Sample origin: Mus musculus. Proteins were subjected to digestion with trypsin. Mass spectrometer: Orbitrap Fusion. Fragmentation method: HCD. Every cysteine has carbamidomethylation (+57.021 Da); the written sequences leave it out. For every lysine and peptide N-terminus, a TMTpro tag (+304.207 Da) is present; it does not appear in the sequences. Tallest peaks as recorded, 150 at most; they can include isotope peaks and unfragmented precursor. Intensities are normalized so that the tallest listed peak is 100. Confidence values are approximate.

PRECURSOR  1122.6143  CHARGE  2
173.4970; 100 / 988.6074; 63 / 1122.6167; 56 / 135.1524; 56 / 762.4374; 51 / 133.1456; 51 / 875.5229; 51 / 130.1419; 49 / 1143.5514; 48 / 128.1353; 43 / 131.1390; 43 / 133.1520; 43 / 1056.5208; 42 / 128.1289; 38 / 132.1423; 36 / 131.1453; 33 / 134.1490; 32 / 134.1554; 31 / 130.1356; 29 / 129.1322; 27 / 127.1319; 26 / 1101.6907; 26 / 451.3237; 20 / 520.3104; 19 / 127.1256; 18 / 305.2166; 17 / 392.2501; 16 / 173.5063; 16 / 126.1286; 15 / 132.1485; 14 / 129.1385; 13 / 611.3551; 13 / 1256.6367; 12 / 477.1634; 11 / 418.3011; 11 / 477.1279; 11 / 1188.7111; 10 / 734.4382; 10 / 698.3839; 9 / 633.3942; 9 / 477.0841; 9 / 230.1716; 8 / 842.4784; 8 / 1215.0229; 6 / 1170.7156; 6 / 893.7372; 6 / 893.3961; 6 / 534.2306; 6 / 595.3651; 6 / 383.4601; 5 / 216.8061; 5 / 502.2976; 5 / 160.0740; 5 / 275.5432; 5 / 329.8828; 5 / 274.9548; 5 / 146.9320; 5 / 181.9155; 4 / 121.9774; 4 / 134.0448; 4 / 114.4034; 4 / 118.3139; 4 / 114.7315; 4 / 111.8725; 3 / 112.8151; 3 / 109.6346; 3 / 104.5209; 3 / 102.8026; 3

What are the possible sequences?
{"SQLELLISPTCSCK": 0.99}

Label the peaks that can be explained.
451.3237: y1, 611.3551: y2, 698.3839: y3, 1056.5208: y6, 1143.5514: y7, 1256.6367: y8, 392.2501: b1, 520.3104: b2, 633.3942: b3, 762.4374: b4, 875.5229: b5, 988.6074: b6, 1101.6907: b7, 502.2976: b2-H2O, 1170.7156: b8-H2O, 734.4382: a4, 1122.6167: p++, 305.2166: tag ion, 126.1286: reporter ion, 127.1256: reporter ion, 127.1319: reporter ion, 128.1289: reporter ion, 128.1353: reporter ion, 129.1322: reporter ion, 129.1385: reporter ion, 130.1356: reporter ion, 130.1419: reporter ion, 131.1390: reporter ion, 131.1453: reporter ion, 132.1423: reporter ion, 132.1485: reporter ion, 133.1456: reporter ion, 133.1520: reporter ion, 134.1490: reporter ion, 134.1554: reporter ion, 135.1524: reporter ion